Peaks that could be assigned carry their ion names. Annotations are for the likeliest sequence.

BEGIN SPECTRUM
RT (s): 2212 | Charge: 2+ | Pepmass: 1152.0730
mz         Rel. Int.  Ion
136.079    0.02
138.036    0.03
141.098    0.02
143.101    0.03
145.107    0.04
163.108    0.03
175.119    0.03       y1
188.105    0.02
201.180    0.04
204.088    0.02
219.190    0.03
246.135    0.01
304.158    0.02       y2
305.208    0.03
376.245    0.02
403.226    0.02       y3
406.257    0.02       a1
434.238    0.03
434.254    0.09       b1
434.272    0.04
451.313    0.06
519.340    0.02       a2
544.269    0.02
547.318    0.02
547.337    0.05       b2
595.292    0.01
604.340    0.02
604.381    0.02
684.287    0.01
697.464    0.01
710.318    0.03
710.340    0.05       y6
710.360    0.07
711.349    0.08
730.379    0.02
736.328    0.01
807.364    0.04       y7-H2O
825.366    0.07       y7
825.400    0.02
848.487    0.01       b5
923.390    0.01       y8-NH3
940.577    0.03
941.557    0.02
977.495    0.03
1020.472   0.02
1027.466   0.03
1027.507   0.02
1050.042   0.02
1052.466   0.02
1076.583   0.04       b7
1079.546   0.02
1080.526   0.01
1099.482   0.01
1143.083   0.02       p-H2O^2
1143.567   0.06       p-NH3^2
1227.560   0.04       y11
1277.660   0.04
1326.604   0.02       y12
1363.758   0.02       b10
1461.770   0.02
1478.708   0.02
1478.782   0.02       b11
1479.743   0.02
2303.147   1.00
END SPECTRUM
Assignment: (itraq8)-EIGPFEVSLSDN(deam)GSYVER - very high
Mass error: +1.9 ppm
Backbone bonds with an ion: 11 of 17
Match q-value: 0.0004
Observed mass: 2302.131 Da
Order not fixed by the main ion series: G3-F5, S8-S10, G13-Y15

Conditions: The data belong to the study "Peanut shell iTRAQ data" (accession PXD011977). Species sampled: Arachis hypogaea. Sample details: run type: fraction series; material: shell; extract: high-pH reversed-phase peptide fraction; itraq channels: mixed treatment conditions. Digestion protease: trypsin. These spectra were measured on TripleTOF 5600.